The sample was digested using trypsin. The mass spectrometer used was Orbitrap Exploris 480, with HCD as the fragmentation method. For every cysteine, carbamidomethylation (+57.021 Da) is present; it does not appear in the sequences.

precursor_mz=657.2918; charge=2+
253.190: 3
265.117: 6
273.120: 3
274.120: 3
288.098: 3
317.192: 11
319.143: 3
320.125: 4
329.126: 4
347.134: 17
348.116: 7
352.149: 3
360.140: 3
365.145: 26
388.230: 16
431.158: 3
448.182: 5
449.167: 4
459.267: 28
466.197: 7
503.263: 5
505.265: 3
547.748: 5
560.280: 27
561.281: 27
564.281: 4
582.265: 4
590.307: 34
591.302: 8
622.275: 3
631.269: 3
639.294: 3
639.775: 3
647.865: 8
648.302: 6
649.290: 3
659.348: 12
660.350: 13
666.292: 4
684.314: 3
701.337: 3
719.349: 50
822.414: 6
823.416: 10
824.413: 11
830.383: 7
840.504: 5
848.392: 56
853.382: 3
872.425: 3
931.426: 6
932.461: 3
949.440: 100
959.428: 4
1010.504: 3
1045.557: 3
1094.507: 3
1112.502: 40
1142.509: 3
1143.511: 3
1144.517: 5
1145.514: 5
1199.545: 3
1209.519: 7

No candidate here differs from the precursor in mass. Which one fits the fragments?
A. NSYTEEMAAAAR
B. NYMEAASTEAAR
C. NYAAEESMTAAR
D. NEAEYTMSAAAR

Best fit: A
The matched b and y ions number 11 for A, 2 for B, 2 for C and 3 for D.

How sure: almost certain
Assignments: 265.117 int. YT, 274.120 int. MAA, 317.192 y3, 347.134 b3-H2O, 348.116 b3-NH3, 352.149 int. SYT, 360.140 int. TEE, 365.145 b3, 388.230 y4, 448.182 b4-H2O, 449.167 b4-NH3, 459.267 y5, 466.197 b4, 547.748 y10-H2O++, 590.307 y6, 701.337 y7-H2O, 719.349 y7, 830.383 y8-H2O, 848.392 y8, 931.426 y9-H2O, 949.440 y9, 1112.502 y10, 1199.545 y11